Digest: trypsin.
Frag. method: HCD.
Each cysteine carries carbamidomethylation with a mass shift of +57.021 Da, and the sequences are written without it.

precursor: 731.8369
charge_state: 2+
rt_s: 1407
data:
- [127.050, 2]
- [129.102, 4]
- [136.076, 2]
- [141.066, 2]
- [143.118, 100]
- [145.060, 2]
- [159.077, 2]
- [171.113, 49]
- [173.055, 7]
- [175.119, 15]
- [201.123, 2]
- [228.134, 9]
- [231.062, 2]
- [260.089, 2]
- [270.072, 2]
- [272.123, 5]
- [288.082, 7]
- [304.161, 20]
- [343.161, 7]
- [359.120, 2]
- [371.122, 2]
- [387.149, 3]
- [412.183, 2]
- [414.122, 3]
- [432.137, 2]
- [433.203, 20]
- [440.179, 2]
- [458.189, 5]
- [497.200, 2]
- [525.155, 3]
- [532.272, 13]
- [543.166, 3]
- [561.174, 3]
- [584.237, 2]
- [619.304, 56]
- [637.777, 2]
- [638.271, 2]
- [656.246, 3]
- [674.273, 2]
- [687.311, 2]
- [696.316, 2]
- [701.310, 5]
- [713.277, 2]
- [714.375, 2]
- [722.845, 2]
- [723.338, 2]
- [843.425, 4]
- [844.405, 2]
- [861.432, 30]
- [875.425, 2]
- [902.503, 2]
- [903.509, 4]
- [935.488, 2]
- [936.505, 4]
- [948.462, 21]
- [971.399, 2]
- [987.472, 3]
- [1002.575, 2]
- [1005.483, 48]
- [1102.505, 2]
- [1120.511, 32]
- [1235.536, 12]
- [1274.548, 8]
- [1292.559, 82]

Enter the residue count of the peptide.
It contains 14 residues.

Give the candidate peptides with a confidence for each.
AVGDDGSELSVEER
Assignment confidence: confident

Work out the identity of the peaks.
127.050 internal GS-H2O
143.118 a2
145.060 internal GS
171.113 b2
173.055 internal GD
175.119 y1
201.123 internal LS
228.134 b3
231.062 internal DD
260.089 internal DGS
272.123 internal VGD
288.082 internal GDD
304.161 y2
343.161 b4
387.149 internal VGDD
433.203 y3
440.179 b5-H2O
458.189 b5
497.200 b6-H2O
532.272 y4
619.304 y5
637.777 y12-H2O^2
638.271 y12-NH3^2
687.311 y13-H2O^2
696.316 y13^2
713.277 b8-H2O
714.375 y6-H2O
843.425 y7-H2O
844.405 y7-NH3
861.432 y7
948.462 y8
987.472 y9-H2O
1005.483 y9
1102.505 y10-H2O
1120.511 y10
1235.536 y11
1274.548 y12-H2O
1292.559 y12

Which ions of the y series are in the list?
y1, y2, y3, y4, y5, y7, y8, y9, y10, y11, y12 and y13.

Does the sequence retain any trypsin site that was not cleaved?
Missed cleavages: none.

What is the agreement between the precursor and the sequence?
From the calculated m/z, 731.8364, an error of +0.6 ppm follows.